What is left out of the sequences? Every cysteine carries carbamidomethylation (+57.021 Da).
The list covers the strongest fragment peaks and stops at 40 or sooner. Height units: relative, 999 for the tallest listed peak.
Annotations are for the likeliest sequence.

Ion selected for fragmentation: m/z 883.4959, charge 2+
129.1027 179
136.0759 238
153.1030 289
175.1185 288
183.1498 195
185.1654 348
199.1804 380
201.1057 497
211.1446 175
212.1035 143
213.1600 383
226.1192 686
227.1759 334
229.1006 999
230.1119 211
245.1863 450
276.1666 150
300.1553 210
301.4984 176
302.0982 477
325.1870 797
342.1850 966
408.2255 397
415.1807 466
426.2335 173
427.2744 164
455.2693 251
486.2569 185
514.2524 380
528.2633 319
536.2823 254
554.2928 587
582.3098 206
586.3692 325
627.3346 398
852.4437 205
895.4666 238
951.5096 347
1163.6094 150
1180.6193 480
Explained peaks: 245.1863 [y2], 586.3692 [y5], 213.1600 [b2], 514.2524 [b5], 627.3346 [b6], 852.4437 [b8], 951.5096 [b9], 1180.6193 [b11], 227.1759 [y2-H2O], 1163.6094 [b11-NH3], 185.1654 [a2], 486.2569 [a5], 300.1553 [int. GEL], 302.0982 [int. DGE], 325.1870 [int. PQV], 342.1850 [int. PML], 415.1807 [int. DGEL], 426.2335 [int. PQVT], 455.2693 [int. PMLL], 554.2928 [int. PQVTQ]
Ranked matches:
#1 LVDGELPQVTQPMLLL (prob. 0.90)
Elemental formula: C80H136N18O24S; Calculated monoisotopic mass: 1764.9696 Da; Mass error: +4.4 ppm; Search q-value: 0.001; Precursor neutral mass: 1764.977 Da; Peptide ends: one end was not made by the enzyme; Stretches of unproven order: L1-V2, D3-E5, P7-Q8, T10-Q11, P12-L14

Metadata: The biological material was derived from Streptomyces peucetius subsp. caesius. Peptides were produced with trypsin as the protease. Spectra were acquired by HCD fragmentation; the instrument was Q Exactive HF.